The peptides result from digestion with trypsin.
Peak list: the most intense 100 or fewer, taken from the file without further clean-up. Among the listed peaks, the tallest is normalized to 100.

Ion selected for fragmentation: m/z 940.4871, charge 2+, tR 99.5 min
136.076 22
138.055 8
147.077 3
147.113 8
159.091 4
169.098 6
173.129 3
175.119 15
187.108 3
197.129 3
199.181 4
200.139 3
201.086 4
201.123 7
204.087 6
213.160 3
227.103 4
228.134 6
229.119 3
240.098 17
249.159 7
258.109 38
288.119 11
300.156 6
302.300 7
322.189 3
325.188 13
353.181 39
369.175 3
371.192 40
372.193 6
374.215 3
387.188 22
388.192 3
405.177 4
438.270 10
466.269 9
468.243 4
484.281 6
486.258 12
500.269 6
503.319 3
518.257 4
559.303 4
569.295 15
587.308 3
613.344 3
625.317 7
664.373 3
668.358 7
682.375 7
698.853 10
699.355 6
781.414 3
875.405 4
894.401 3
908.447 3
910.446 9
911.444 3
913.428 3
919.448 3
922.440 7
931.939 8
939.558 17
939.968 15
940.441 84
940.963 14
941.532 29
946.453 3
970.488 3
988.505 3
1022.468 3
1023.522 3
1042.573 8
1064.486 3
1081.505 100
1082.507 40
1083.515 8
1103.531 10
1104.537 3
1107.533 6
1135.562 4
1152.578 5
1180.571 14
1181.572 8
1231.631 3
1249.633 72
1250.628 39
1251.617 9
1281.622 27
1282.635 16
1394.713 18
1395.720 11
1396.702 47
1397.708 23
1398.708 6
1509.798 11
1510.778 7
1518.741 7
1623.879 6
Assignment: EQLIFPEIEYDKIDK
Confidence in the match: high
Chemical formula: C87H134N18O28; Calculated monoisotopic mass: 1878.9615 Da; Precursor mass error: -1.0 ppm; Cleavages seen: 10 of 14; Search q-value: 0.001; Precursor neutral mass: 1878.960 Da; Order not shown by the fragments: E1-Q2, Y10-D11, K12-D14
Peaks accounted for:
136.076 immonium Y
147.113 y1
201.123 int. ID-CO
227.103 int. PE
229.119 int. ID
240.098 b2-H2O
258.109 b2
353.181 b3-H2O
371.192 b3
372.193 b3+i
466.269 b4-H2O
484.281 b4
503.319 y4
613.344 b5-H2O
625.317 y10²⁺
698.853 y11²⁺
699.355 y11²⁺+i
781.414 y6
910.446 y7
911.444 y7+i
1023.522 y8
1135.562 y9-NH3
1152.578 y9
1231.631 y10-H2O
1249.633 y10
1250.628 y10+i
1396.702 y11
1397.708 y11+i
1398.708 y11+2i
1509.798 y12